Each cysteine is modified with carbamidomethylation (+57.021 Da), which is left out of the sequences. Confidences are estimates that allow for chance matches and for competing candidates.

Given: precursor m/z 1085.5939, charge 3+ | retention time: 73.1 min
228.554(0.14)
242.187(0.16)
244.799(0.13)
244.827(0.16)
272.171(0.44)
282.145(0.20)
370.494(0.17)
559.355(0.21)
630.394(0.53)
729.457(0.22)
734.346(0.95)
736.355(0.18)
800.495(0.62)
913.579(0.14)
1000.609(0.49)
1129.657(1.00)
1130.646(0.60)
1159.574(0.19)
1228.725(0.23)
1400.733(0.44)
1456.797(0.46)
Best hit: LKPPFPAGAGLYGMPTTVNNVESIAVAGTILR 90%
Chemical formula: C148H240N38O42S
Share of listed intensity explained: 59%
Protein's organism: Caulobacter vibrioides
Precursor neutral mass: 3253.760 Da
Explained peaks: y11 at 1129.657, y8 at 800.495, y6 at 630.394, y10 at 1000.609, y14 at 1456.797, b14 at 1400.733, y12 at 1228.725, y7 at 729.457, y5 at 559.355, b2 at 242.187, y9 at 913.579

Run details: Derived from Caulobacter vibrioides. Conditions of this sample: strain: NA1000 derivative; material: cells; extract: anti-FLAG co-immunoprecipitation after formaldehyde crosslinking. Proteins were cut into peptides with trypsin. Instrument used: Q Exactive Plus. Fragmentation used: HCD.